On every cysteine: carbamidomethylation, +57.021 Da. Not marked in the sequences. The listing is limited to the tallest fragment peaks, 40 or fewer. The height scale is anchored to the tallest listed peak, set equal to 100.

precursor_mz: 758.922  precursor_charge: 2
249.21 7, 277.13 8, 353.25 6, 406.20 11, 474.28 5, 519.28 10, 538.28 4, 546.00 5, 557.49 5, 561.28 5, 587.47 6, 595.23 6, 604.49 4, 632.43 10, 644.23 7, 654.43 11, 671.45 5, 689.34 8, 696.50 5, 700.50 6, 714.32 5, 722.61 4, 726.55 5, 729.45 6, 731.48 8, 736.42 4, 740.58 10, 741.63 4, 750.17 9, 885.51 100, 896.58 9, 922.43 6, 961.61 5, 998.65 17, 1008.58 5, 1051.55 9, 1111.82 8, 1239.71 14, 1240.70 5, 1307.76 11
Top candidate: FEELLPVQSLSVR [confident]
Elemental formula: C69H113N17O21; Theoretical neutral mass: 1515.8297 Da; Explained intensity: 56%; Backbone bonds with an ion: 8 of 12; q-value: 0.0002; Measured neutral mass: 1515.829 Da
Peak annotations:
249.21 7 a2, 277.13 8 b2, 353.25 6 ?, 406.20 11 b3, 474.28 5 y4, 519.28 10 b4, 538.28 4 ?, 546.00 5 ?, 557.49 5 ?, 561.28 5 y5, 587.47 6 ?, 595.23 6 ?, 604.49 4 a5, 632.43 10 b5, 644.23 7 ?, 654.43 11 ?, 671.45 5 y6-H2O, 689.34 8 y6, 696.50 5 ?, 700.50 6 ?, 714.32 5 ?, 722.61 4 ?, 726.55 5 ?, 729.45 6 b6, 731.48 8 ?, 736.42 4 ?, 740.58 10 ?, 741.63 4 ?, 750.17 9 parent-H2O 2+, 885.51 100 y8, 896.58 9 ?, 922.43 6 ?, 961.61 5 ?, 998.65 17 y9, 1008.58 5 ?, 1051.55 9 ?, 1111.82 8 y10, 1239.71 14 ?, 1240.70 5 ?, 1307.76 11 ?

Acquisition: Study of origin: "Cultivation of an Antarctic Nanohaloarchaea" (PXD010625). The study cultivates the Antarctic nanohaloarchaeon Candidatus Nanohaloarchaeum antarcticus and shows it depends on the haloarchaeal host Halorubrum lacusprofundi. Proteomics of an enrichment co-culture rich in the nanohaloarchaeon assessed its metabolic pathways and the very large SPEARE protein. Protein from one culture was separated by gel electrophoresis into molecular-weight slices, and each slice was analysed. Sample details: run type: fraction series; organism: Candidatus Nanohaloarchaeum antarcticus with Halorubrum lacusprofundi (enrichment co-culture); material: cells (whole cell protein extract); extract: SDS-PAGE gel slice, in-gel trypsin digest; fraction: gel slice 95-175 kDa. The protease here was trypsin. Mass spectrometer used: Orbitrap Fusion Lumos. The fragment scans are low resolution (about ±0.5 m/z).